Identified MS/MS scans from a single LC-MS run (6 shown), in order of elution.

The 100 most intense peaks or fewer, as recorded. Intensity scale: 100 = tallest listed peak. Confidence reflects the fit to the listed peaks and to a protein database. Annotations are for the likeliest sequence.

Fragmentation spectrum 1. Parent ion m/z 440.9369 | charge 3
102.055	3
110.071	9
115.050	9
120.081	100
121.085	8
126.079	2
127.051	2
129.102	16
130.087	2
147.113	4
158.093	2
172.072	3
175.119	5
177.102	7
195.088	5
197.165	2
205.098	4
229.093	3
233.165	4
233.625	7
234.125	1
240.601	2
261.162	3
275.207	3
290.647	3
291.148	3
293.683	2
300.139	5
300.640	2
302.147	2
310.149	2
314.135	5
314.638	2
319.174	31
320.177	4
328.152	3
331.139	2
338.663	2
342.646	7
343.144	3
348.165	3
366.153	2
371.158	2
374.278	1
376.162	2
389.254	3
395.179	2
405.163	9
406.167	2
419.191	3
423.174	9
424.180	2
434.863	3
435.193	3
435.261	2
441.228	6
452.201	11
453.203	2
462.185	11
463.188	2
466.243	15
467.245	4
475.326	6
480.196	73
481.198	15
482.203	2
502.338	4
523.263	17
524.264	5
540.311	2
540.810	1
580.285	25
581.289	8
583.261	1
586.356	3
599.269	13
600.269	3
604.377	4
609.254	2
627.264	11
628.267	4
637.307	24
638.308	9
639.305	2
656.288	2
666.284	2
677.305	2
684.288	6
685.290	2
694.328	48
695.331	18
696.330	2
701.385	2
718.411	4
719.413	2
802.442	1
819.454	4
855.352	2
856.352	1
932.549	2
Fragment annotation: [(147.113, "y1"), (275.207, "y2"), (374.278, "y3"), (475.326, "y4"), (604.377, "y5"), (718.411, "y6"), (819.454, "y7"), (932.549, "y8"), (540.311, "y9++"), (389.254, "b3"), (502.338, "b4"), (129.102, "y1-H2O"), (130.087, "y1-NH3"), (701.385, "y6-NH3"), (802.442, "y7-NH3"), (586.356, "b5-NH3"), (293.683, "b5-NH3++"), (435.261, "parent-NH3+++"), (102.055, "immonium E"), (120.081, "immonium F"), (121.085, "immonium F 13C"), (540.810, "y9++ 13C"), (719.413, "y6 13C")]
Best hit: KLFLTNETVKK
Probability: 99%
Theoretical neutral mass: 1319.7813 Da
Explained intensity: 25%
Bonds covered: 9 of 10
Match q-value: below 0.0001
Residues the ladder does not order: K1-L2
Probably mixed in: HGGGGGGFGGGGFGSR/3 at m/z 440.87, with y1 175.119, b2 195.088, y3 319.174, b5 366.153, b6 423.174, y4 466.243, b7 480.196, y5 523.263, y6 580.285, b8 627.264, y7 637.307, b9 684.288, y8 694.328, b12 855.352

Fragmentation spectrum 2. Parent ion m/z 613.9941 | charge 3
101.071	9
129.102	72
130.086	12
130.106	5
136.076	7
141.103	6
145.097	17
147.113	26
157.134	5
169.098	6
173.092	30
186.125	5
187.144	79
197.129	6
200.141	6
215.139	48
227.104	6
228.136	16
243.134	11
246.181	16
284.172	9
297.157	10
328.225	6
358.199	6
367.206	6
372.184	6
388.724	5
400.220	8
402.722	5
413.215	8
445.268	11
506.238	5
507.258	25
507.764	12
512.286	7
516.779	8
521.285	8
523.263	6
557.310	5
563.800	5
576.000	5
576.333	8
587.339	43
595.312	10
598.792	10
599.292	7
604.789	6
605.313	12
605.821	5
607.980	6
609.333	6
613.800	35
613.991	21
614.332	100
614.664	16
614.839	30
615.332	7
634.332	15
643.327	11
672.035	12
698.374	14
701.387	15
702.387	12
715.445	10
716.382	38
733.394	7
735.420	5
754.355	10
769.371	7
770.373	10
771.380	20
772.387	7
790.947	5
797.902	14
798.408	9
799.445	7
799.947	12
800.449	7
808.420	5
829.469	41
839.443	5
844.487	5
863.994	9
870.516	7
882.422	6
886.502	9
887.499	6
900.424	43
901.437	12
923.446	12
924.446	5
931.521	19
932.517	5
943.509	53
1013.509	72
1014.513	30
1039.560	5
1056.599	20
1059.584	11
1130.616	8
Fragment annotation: [(147.113, "y1"), (246.181, "y2"), (595.312, "y5"), (808.420, "y7"), (923.446, "y8"), (506.238, "b4"), (634.332, "b5"), (733.394, "b6"), (367.206, "b6++"), (402.722, "b7++"), (516.779, "b9++"), (797.902, "b14++"), (129.102, "y1-H2O"), (130.086, "y1-NH3"), (716.382, "b6-NH3"), (358.199, "b6-H2O++"), (607.980, "parent-H2O+++"), (613.991, "parent+++"), (136.076, "immonium Y"), (130.106, "y1-H2O 13C"), (798.408, "b14++ 13C"), (924.446, "y8 13C")]
Best hit: RYGEKVALDNVSFDVK
Probability: 99%
Theoretical neutral mass: 1838.9527 Da
Explained intensity: 20%
Bonds covered: 9 of 15
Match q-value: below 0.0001
Residues the ladder does not order: R1-E4, N10-V11, S12-D14
Probably mixed in: TALNIEPETIK/2 at m/z 614.85, with b2 173.092, b4 400.220, y5 587.339, y7 829.469, y8 943.509, y9 1056.599

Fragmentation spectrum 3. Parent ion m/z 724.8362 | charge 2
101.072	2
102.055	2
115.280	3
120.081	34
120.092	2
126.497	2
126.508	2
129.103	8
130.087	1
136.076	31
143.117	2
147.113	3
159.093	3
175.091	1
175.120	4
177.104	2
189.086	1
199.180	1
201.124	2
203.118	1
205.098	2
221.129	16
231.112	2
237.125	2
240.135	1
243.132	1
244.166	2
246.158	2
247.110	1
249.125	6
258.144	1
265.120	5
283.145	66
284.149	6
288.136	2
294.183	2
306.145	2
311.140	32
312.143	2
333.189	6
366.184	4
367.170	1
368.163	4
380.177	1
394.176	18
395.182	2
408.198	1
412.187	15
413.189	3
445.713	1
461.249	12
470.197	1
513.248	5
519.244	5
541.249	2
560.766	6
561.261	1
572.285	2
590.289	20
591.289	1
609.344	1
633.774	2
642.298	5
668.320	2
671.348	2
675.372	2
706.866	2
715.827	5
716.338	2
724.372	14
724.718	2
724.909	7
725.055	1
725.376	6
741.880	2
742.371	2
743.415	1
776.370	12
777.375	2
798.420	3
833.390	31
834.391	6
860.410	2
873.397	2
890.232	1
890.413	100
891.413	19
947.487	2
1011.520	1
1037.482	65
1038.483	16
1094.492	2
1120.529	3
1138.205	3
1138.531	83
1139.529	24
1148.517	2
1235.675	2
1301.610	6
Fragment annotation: [(175.120, "y1"), (246.158, "y2"), (333.189, "y3"), (461.249, "y4"), (590.289, "y5"), (776.370, "y6"), (833.390, "y7"), (890.413, "y8"), (445.713, "y8++"), (1037.482, "y9"), (519.244, "y9++"), (1138.531, "y10"), (1301.610, "y11"), (311.140, "b2"), (412.187, "b3"), (572.285, "y5-H2O"), (380.177, "y6-NH3++"), (408.198, "y7-H2O++"), (873.397, "y8-NH3"), (1120.529, "y10-H2O"), (560.766, "y10-H2O++"), (642.298, "y11-H2O++"), (394.176, "b3-H2O"), (541.249, "b4-H2O"), (283.145, "a2"), (715.827, "parent-H2O++"), (177.104, "FG-CO internal"), (205.098, "FG internal"), (221.129, "TF-CO internal"), (231.112, "TF-H2O internal"), (237.125, "YT-CO internal"), (247.110, "YT-H2O internal"), (249.125, "TF internal"), (265.120, "YT internal"), (288.136, "TFG-H2O internal"), (306.145, "TFG internal"), (101.072, "immonium Q"), (102.055, "immonium E"), (120.081, "immonium F"), (136.076, "immonium Y"), (159.093, "immonium W"), (284.149, "a2 13C"), (312.143, "b2 13C"), (395.182, "b3-H2O 13C"), (413.189, "b3 13C"), (591.289, "y5 13C"), (777.375, "y6 13C"), (834.391, "y7 13C"), (891.413, "y8 13C"), (1038.483, "y9 13C"), (1139.529, "y10 13C")]
Best hit: FYTFGGWEQSAR
Probability: 99%
Theoretical neutral mass: 1447.6521 Da
Explained intensity: 86%
Bonds covered: 11 of 11
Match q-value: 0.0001
Residues the ladder does not order: none

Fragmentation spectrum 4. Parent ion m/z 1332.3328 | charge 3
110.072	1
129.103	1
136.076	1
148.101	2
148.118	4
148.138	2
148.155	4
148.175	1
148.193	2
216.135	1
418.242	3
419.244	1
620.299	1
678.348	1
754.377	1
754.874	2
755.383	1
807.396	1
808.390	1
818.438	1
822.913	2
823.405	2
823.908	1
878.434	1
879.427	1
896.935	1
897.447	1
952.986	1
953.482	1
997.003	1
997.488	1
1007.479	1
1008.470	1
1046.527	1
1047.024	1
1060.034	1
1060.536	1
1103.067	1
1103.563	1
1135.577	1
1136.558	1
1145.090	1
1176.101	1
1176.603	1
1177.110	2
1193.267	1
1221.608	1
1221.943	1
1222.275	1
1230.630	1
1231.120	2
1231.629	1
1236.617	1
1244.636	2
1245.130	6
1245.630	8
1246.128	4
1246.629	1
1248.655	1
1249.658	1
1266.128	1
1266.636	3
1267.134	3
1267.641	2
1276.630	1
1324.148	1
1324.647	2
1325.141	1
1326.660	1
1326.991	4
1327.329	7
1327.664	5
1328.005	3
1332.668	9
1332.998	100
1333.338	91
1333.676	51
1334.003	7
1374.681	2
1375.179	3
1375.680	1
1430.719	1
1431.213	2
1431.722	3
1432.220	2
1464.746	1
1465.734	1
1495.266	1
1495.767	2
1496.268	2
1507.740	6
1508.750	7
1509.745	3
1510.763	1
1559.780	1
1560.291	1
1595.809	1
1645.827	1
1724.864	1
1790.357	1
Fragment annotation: [(418.242, "y4"), (620.299, "y6"), (818.438, "y8"), (1507.740, "y15"), (754.377, "y15++"), (822.913, "y16++"), (952.986, "y18++"), (1266.128, "y24++"), (1430.719, "y27++"), (678.348, "b6"), (807.396, "b7"), (878.434, "b8"), (1007.479, "b9"), (1135.577, "b10"), (1248.655, "b11"), (1464.746, "b13"), (1176.101, "b21++"), (1244.636, "b22++"), (1230.630, "b11-H2O"), (1326.660, "parent-NH3+++"), (110.072, "immonium H"), (136.076, "immonium Y"), (419.244, "y4 13C"), (754.874, "y15++ 13C"), (953.482, "y18++ 13C"), (1176.603, "b21++ 13C"), (1177.110, "b21++ 13C2"), (1245.130, "b22++ 13C"), (1245.630, "b22++ 13C2"), (1246.128, "b22++ 13C3"), (1249.658, "b11 13C"), (1266.636, "y24++ 13C"), (1267.134, "y24++ 13C2"), (1267.641, "y24++ 13C3"), (1431.213, "y27++ 13C"), (1431.722, "y27++ 13C2"), (1432.220, "y27++ 13C3"), (1508.750, "y15 13C"), (1509.745, "y15 13C2")]
Best hit: GLYSKEEAEKLTDNEAVNVIFHPGFSTAEVVSDVSGR
Probability: 99%
Theoretical neutral mass: 3993.9596 Da
Explained intensity: 19%
Bonds covered: 13 of 36
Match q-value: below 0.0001
Residues the ladder does not order: G1-E6, T12-D13, N14-V19, I20-F21, P23-E29, S32-D33, V34-R37

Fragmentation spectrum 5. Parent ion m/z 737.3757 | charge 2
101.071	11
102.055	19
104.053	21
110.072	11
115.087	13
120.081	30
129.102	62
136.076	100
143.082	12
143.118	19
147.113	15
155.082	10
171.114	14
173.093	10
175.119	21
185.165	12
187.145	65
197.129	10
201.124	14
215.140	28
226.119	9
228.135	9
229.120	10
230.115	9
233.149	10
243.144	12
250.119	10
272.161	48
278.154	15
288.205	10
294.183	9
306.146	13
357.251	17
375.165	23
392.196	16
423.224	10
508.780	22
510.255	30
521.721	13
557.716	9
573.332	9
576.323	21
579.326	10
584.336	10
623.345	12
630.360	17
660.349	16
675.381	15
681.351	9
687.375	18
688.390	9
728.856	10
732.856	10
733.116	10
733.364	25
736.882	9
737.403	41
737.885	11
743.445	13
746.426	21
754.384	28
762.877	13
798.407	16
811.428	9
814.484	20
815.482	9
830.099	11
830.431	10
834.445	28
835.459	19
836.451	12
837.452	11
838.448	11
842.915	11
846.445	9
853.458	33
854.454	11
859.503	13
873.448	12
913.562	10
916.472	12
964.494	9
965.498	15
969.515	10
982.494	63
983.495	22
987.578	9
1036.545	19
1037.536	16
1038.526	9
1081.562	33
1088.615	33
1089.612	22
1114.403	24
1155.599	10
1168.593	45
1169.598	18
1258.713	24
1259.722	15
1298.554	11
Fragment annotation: [(147.113, "y1"), (294.183, "y2"), (423.224, "y3"), (510.255, "y4"), (623.345, "y5"), (754.384, "y6"), (853.458, "y7"), (982.494, "y8"), (1081.562, "y9"), (1168.593, "y10"), (143.082, "b2"), (306.146, "b3"), (964.494, "b9"), (129.102, "y1-H2O"), (375.165, "b4-H2O"), (115.087, "a2"), (278.154, "a3"), (728.856, "parent-NH3++"), (102.055, "immonium E"), (104.053, "immonium M"), (120.081, "immonium F"), (136.076, "immonium Y"), (854.454, "y7 13C"), (983.495, "y8 13C"), (1169.598, "y10 13C")]
Best hit: AAYSVEVMLSEFK
Probability: 99%
Theoretical neutral mass: 1472.7221 Da
Explained intensity: 36%
Bonds covered: 11 of 12
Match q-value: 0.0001
Residues the ladder does not order: none

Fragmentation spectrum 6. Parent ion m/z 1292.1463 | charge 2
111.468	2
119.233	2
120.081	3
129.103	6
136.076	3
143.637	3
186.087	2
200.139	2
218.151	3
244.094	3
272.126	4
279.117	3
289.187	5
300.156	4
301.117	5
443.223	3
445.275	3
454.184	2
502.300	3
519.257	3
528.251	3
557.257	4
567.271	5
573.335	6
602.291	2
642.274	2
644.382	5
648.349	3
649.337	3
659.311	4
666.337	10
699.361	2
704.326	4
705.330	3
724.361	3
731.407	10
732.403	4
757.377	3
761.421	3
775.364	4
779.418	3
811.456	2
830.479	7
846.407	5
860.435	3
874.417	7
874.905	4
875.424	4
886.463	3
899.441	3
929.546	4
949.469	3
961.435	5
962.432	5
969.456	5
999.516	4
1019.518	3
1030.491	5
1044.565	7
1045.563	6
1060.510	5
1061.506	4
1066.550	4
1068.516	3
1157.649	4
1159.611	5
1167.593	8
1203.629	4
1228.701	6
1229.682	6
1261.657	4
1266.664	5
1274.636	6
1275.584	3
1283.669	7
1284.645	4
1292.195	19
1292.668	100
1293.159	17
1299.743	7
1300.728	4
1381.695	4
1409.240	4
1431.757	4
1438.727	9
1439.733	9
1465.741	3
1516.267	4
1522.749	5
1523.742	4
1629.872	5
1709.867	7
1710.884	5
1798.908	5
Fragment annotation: [(445.275, "y4"), (1167.593, "y10"), (1266.664, "y11"), (1381.695, "y12"), (1438.727, "y13"), (1798.908, "y16"), (244.094, "b2"), (301.117, "b3"), (528.251, "b5"), (129.103, "y1-H2O"), (1019.518, "y19-H2O++"), (120.081, "immonium F"), (136.076, "immonium Y"), (1439.733, "y13 13C")]
Best hit: NEGINSGIFNVGDVMYDSLLNALK
Probability: 90%
Theoretical neutral mass: 2582.2687 Da
Explained intensity: 13%
Bonds covered: 9 of 23
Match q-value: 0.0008
Residues the ladder does not order: N1-E2, I4-N5, S6-I8, F9-V11, M15-L20, N21-K24

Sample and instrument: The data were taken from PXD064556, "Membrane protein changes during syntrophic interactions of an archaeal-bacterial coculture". Species in the dataset: Nitratidesulfovibrio vulgaris str. Hildenborough and Methanococcus maripaludis S2. Digest: trypsin. Which instrument and fragmentation? Orbitrap Exploris 480 and HCD.